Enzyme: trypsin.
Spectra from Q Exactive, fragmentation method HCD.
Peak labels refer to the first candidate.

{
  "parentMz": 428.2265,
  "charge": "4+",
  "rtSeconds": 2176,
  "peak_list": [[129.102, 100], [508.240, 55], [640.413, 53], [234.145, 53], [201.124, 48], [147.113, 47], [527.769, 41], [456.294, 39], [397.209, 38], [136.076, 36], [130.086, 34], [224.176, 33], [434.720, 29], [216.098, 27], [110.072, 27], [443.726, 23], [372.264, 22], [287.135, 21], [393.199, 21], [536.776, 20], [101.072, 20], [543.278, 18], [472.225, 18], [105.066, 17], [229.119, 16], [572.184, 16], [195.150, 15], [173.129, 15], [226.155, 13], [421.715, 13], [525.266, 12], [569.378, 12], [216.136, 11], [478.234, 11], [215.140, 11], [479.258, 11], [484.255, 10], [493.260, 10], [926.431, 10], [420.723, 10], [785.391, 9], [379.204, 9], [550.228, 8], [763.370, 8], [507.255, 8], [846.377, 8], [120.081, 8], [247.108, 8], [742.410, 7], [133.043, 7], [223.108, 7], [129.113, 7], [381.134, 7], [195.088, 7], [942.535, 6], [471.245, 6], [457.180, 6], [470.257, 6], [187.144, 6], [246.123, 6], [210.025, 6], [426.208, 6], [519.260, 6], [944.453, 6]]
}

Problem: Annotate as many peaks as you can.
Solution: {"y1 +K": 147.113, "y2 +S": 234.145, "y3 +Y": 397.209, "y4 +Q": 525.266, "b4": 478.234, "b7 +IGH": 785.391, "b7++": 393.199, "b8++ +T": 443.726, "b9++ +V": 493.260, "b10++ +S": 536.776, "y1-H2O": 129.102, "y1-NH3": 130.086, "y2-H2O": 216.136, "y3-H2O": 379.204, "y4-H2O": 507.255, "y4-NH3": 508.240, "b8-H2O++": 434.720, "b9-H2O++": 484.255, "b10-H2O++": 527.769, "internal TV-CO": 173.129, "internal GH": 195.088, "internal TV": 201.124, "internal DI": 229.119, "imm Q": 101.072, "imm H": 110.072, "imm Y": 136.076}

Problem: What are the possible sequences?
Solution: KYADIGHTVSLQYSK, 99%